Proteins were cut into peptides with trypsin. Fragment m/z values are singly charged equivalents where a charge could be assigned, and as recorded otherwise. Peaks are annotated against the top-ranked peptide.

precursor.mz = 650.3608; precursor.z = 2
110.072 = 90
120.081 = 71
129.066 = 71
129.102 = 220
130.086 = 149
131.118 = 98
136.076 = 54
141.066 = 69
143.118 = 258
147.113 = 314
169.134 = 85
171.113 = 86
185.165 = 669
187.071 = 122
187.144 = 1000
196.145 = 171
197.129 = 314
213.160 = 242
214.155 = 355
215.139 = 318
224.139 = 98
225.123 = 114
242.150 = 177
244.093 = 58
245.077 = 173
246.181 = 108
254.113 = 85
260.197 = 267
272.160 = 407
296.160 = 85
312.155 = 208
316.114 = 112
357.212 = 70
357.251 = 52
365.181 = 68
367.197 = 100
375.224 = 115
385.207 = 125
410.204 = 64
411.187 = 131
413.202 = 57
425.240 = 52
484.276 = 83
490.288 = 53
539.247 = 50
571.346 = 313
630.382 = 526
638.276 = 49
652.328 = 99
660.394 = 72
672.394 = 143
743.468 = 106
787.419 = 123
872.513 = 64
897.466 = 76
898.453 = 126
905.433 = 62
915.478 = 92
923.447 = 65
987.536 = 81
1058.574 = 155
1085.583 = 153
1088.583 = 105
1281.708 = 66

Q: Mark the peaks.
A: 129.102 [y1-H2O], 130.086 [y1-NH3], 147.113 [y1], 214.155 [a2], 224.139 [b2-H2O], 225.123 [b2-NH3], 242.150 [b2], 246.181 [y2], 296.160 [b3-NH3], 316.114 [internal ADE], 385.207 [internal LPSS], 410.204 [b4-H2O], 411.187 [b4-NH3], 484.276 [internal PSSIV], 539.247 [b5-H2O], 630.382 [y6], 652.328 [b6-H2O], 743.468 [y7], 872.513 [y8], 923.447 [b9-H2O], 987.536 [y9], 1058.574 [y10]

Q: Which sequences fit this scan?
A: QLADELPSSIVK
Confidence in the match: secure, 99%
Alternative assignments: -